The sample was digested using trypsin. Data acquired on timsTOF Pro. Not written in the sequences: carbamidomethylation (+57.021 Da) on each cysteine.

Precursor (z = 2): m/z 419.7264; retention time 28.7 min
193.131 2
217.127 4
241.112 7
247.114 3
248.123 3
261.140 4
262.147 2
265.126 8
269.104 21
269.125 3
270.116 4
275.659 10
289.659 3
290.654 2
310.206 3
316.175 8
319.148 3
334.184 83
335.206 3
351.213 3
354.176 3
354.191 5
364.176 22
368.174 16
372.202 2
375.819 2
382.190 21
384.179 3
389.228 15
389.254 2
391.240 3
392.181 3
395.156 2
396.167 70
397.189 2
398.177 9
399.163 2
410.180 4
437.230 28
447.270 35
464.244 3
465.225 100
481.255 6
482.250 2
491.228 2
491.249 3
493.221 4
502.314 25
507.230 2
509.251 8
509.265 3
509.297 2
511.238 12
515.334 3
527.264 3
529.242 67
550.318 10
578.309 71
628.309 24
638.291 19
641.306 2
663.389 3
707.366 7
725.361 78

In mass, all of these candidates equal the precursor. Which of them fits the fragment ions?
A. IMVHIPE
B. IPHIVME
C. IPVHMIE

Best fit: C
Count the b and y ions that match: 2 for A, 3 for B and 9 for C.

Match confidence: fairly confident
Ion assignments:
  261.140 y2
  392.181 y3
  529.242 y4
  265.126 y4^2+
  628.309 y5
  725.361 y6
  447.270 b4
  578.309 b5
  289.659 b5^2+
  354.176 y6-H2O^2+
  193.131 b2-H2O
  550.318 a5
  334.184 int. PVH
  368.174 int. VHM
  382.190 int. HMI
  465.225 int. PVHM
  481.255 int. VHMI